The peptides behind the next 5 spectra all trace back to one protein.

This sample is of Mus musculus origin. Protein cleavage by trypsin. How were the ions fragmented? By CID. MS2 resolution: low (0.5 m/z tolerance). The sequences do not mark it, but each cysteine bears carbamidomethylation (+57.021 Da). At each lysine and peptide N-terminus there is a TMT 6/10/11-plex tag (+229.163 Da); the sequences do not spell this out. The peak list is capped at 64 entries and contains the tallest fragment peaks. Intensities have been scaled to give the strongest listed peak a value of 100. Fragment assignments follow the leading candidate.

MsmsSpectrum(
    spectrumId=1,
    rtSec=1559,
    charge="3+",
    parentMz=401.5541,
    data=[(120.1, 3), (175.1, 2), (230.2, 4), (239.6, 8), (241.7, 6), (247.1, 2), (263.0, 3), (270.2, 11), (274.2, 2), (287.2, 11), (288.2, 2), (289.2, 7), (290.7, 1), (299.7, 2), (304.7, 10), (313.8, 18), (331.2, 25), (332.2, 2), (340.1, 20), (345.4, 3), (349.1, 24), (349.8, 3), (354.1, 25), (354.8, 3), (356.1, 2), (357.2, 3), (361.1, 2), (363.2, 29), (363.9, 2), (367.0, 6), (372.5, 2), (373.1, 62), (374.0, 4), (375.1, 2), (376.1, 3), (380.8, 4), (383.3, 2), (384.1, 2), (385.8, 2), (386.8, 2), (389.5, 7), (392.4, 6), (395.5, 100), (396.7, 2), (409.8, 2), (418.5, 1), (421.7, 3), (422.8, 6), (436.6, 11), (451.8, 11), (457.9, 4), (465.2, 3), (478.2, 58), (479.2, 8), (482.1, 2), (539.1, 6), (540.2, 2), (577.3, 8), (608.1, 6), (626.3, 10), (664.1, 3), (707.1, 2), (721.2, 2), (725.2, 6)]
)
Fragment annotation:
immonium F	120.1
y4++	239.6
b3++	270.2
y5++	289.2
b4-H2O++	304.7
b4++	313.8
y3	331.2
b5-H2O++	354.1
y7++	361.1
b5++	363.2
parent-H2O+++	395.5
b6++	436.6
y4	478.2
y4 isotope	479.2
b3	539.1
b3 isotope	540.2
y5	577.3
b4	626.3
Possible identities: {"HDGSVFGVR": "99%"}

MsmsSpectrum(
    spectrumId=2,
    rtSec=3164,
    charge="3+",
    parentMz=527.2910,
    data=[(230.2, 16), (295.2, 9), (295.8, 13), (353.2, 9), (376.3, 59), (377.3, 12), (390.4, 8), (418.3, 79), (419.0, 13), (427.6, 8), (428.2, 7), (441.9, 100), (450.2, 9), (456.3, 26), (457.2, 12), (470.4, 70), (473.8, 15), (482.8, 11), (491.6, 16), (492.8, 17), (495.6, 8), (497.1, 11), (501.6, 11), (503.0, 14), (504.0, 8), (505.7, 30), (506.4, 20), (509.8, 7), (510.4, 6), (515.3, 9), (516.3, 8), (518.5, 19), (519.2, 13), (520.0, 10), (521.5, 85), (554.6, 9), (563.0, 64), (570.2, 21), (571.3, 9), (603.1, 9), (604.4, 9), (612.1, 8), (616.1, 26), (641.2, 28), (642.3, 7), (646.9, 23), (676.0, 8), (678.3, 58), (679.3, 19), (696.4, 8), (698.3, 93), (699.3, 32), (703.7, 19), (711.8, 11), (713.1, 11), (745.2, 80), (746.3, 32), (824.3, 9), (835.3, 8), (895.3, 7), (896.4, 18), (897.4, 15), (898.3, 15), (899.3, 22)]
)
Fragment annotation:
y8++	418.3
b5++	441.9
y4	456.3
b6++	470.4
y9++	482.8
b2	503.0
b7++	505.7
parent-H2O+++	521.5
b8++	563.0
y5	570.2
y5 isotope	571.3
b3	616.1
y6	641.2
y6 isotope	642.3
b10++	646.9
y7	698.3
y7 isotope	699.3
b4	745.2
b4 isotope	746.3
y8	835.3
Possible identities: {"CLLEHGANPALR": "99%"}

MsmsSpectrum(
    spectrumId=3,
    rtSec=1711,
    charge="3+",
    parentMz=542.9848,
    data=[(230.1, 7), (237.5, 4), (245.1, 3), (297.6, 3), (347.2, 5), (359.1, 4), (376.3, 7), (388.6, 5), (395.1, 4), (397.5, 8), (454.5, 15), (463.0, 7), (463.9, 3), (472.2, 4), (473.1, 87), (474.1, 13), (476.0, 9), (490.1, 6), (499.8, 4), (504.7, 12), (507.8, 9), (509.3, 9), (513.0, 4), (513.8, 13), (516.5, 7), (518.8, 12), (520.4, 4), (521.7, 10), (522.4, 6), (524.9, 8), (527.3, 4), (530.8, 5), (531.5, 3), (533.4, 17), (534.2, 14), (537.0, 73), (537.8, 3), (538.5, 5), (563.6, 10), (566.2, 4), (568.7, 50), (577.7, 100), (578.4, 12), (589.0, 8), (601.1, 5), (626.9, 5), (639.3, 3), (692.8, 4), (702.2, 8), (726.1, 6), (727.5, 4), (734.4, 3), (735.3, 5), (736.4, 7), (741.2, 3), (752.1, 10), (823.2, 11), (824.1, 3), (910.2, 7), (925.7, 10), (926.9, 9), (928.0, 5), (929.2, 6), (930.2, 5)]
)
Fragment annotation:
y1	376.3
y2	473.1
y2 isotope	474.1
b7-H2O++	504.7
b7++	513.8
parent-H2O+++	537.0
a3	566.2
b8-H2O++	568.7
b8++	577.7
y3	601.1
y4	702.2
Possible identities: {"VHQVTMTQPK": "95%"}

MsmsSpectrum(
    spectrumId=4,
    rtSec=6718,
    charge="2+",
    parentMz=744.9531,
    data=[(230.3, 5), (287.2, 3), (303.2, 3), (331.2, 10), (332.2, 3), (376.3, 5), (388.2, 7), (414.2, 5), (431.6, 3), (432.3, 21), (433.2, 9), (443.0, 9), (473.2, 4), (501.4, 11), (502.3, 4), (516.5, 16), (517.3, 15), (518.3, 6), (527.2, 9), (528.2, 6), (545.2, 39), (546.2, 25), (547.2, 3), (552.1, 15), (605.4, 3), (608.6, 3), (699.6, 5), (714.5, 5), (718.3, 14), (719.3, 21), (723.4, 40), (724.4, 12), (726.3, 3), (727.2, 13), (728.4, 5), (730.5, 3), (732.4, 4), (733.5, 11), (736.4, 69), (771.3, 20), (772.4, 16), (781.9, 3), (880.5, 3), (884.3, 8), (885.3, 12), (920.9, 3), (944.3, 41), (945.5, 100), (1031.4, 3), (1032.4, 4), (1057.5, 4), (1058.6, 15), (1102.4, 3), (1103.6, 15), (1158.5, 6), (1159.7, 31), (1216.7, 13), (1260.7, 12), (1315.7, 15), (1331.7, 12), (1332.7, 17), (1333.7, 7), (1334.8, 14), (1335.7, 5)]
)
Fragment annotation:
b1	331.2
b2-H2O	414.2
b2	432.3
a3	517.3
b3-H2O	527.2
b3	545.2
y5	605.4
y6	718.3
b5	771.3
b6	884.3
y8	944.3
b7	1031.4
y9	1057.5
b8	1102.4
y10	1158.5
Possible identities: {"TTIPELFAIVR": "99%"}

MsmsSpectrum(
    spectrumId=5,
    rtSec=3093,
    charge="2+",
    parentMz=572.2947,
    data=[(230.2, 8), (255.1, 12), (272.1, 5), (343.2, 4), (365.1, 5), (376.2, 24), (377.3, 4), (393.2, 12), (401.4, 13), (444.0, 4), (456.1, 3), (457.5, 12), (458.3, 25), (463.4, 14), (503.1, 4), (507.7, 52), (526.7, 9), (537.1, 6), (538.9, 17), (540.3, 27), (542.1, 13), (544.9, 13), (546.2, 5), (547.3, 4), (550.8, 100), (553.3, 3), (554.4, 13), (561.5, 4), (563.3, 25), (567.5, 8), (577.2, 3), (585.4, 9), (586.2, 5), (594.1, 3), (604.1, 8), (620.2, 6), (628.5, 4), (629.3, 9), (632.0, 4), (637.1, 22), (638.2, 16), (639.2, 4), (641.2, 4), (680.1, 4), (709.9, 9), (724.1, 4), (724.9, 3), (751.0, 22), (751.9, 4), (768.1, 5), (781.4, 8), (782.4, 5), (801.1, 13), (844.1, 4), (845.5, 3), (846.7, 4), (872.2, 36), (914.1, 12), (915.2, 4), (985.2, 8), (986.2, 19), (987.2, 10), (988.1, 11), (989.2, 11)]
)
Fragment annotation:
y2-NH3	255.1
y2	272.1
y3	343.2
a1	365.1
y6++	376.2
b1	393.2
y4	503.1
b2	540.3
parent-H2O++	563.3
y5	604.1
b3	641.2
y6	751.0
y6 isotope	751.9
b4	801.1
b5	872.2
Possible identities: {"YFTCAPR": "95%"}

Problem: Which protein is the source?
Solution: CAP-Gly domain-containing linker protein 3 (Clip3, B9EHT4).

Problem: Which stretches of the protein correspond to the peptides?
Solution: TTIPELFAIVR (76-86), CLLEHGANPALR (216-227), HDGSVFGVR (457-465), YFTCAPR (466-472), VHQVTMTQPK (501-510).

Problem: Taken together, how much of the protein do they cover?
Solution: 9% of the sequence (49 out of 547 residues).